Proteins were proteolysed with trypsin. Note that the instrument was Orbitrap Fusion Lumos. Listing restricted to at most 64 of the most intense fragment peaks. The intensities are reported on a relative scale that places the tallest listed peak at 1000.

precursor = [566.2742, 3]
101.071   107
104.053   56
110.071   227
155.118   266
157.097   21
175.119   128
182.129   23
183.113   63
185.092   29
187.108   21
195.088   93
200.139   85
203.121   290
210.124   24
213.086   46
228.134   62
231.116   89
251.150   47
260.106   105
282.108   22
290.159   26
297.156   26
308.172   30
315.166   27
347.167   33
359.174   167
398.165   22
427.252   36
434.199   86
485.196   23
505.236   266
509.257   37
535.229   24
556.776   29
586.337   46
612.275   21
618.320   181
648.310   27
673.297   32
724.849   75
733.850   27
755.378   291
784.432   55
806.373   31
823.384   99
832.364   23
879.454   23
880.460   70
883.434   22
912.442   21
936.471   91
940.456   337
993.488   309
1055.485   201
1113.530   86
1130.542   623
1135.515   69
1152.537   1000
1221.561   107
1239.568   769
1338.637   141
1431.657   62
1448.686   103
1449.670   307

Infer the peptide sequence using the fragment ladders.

A neutral mass of 1695.801 Da follows from the precursor at m/z 566.2742 with charge 3+.

y series (read from the C-terminus; start 19.018, water plus a proton):
y1 175.119: +156.101 = R
y3 347.167: +172.048 = possibly D + G
y4 434.199: +87.032 = S
y5 505.236: +71.037 = A
y6 618.320: +113.084 = L/I
y7 755.378: +137.058 = H
y8 883.434: +128.056 = Q
y9 940.456: +57.022 = G
y10 1055.485: +115.029 = D
y11 1152.537: +97.052 = P
y12 1239.568: +87.031 = S
y13 1338.637: +99.069 = V
Whole peptide (MH+) minus the last y ion: 358.17 = a stretch that the mass alone does not identify

b ladder from the N-terminus, baseline proton = 1.007:
b2 231.116: +230.109 = possibly E + T, or M + V
b3 359.174: +128.058 = Q

That gives [230.109]QVSPDGQHLAS[172.048]R; these steps do not settle the rest. L stands for leucine or isoleucine, which have the same mass.

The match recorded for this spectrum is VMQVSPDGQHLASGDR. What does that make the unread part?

230.109 = VM (calculated 230.109)
172.048 = GD (calculated 172.048)
Whole peptide: calculated 1695.800 Da, measured 1695.801.

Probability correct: 99%
Fragment annotation: 175.119 is y1; 347.167 is y3; 434.199 is y4; 505.236 is y5; 618.320 is y6; 755.378 is y7; 883.434 is y8; 940.456 is y9; 1055.485 is y10; 1152.537 is y11; 1239.568 is y12; 1338.637 is y13; 733.850 is y14++; 231.116 is b2; 359.174 is b3; 1135.515 is y11-NH3; 1221.561 is y12-H2O; 1448.686 is y14-H2O; 1449.670 is y14-NH3; 724.849 is y14-H2O++; 203.121 is a2; 157.097 is SP-CO internal; 185.092 is SP internal; 187.108 is VS internal; 200.139 is QV-CO internal; 213.086 is PD internal; 228.134 is QV internal; 251.150 is HL internal; 260.106 is MQ internal; 297.156 is QVS-H2O internal; 315.166 is QVS internal; 398.165 is PDGQ internal; 535.229 is PDGQH internal; 648.310 is PDGQHL internal; 101.071 is imm. Q; 104.053 is imm. M; 110.071 is imm. H